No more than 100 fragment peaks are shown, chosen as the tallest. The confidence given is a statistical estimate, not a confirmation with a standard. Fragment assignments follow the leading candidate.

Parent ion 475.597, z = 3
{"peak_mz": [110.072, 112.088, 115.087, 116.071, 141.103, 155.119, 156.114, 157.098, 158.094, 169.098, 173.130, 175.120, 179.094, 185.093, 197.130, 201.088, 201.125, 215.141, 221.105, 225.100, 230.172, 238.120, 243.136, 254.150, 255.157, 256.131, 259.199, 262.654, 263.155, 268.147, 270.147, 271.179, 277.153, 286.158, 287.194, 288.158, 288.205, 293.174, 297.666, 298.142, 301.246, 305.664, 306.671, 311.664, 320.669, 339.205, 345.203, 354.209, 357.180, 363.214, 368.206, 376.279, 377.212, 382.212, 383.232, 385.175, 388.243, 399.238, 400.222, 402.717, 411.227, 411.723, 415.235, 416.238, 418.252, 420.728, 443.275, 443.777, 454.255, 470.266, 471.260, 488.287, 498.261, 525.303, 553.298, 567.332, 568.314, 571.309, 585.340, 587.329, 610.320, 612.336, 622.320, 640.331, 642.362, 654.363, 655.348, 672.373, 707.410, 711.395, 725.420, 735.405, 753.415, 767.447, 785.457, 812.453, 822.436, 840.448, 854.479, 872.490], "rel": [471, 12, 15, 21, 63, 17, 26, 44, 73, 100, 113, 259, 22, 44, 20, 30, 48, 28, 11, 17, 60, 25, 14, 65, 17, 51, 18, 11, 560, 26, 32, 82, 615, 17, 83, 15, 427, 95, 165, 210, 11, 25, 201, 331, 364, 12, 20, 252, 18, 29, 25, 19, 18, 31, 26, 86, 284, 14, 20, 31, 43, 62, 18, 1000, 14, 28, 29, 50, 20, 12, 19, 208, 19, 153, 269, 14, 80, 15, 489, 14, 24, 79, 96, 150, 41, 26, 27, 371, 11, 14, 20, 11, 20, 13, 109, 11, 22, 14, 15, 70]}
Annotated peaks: 110.072 = H immonium, 112.088 = R-NH3 immonium, 141.103 = internal-PA-CO, 157.098 = internal-SP-CO, 158.094 = y1-NH3, 169.098 = internal-PA, 173.130 = internal-SL-CO, 175.120 = y1, 185.093 = internal-SP, 201.088 = internal-AE, 201.125 = internal-SL, 215.141 = internal-EI-CO, 225.100 = internal-HS, 230.172 = intact tag, 238.120 = internal-SPA-H2O, 243.136 = internal-EI, 256.131 = internal-SPA, 259.199 = a1, 268.147 = b3-H2O(2+), 270.147 = internal-SLS-H2O, 271.179 = y2-NH3, 277.153 = b3(2+), 287.194 = b1, 288.158 = internal-SLS, 288.205 = y2, 293.174 = y5(2+), 298.142 = internal-PAE, 311.664 = b4-H2O(2+), 320.669 = b4(2+), 368.206 = b5-H2O(2+), 377.212 = b5(2+), 385.175 = internal-SPAE, 388.243 = a2, 399.238 = y3-H2O, 400.222 = y3-NH3, 411.227 = internal-PAEI, 411.723 = b6-H2O(2+), 416.238 = b2, 420.728 = b6(2+), 471.260 = y4-NH3, 488.287 = y4, 525.303 = a3, 553.298 = b3, 567.332 = y5-H2O, 568.314 = y5-NH3, 585.340 = y5, 612.336 = a4, 622.320 = b4-H2O, 640.331 = b4, 654.363 = y6-H2O, 655.348 = y6-NH3, 672.373 = y6, 725.420 = a5, 735.405 = b5-H2O, 753.415 = b5, 767.447 = y7-H2O, 785.457 = y7, 812.453 = a6, 822.436 = b6-H2O, 840.448 = b6, 854.479 = y8-H2O, 872.490 = y8
Candidate sequences:
1. (+229.16)-GEHSLSPAEIR [firm, 99%]
Formula: C58[13C]4H102N17[15N]O20; Monoisotopic mass: 1423.7622 Da; Intensity explained: 80%; From protein: Uncharacterized protein (Dhaf_3710, B8FRG6); Residues: 82-92; Observed mass: 1423.769 Da; Stretches of unproven order: A8-E9

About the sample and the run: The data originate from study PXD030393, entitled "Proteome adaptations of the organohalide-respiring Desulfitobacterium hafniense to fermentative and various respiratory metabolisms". The sample was taken from Desulfitobacterium hafniense DCB-2. Sample details: strain: DCB-2; material: cells; extract: OFF-Gel peptide fraction; fraction: 05. The peptides come from proteins digested with trypsin. Fragment spectra were generated by HCD and measured on Orbitrap Fusion Lumos.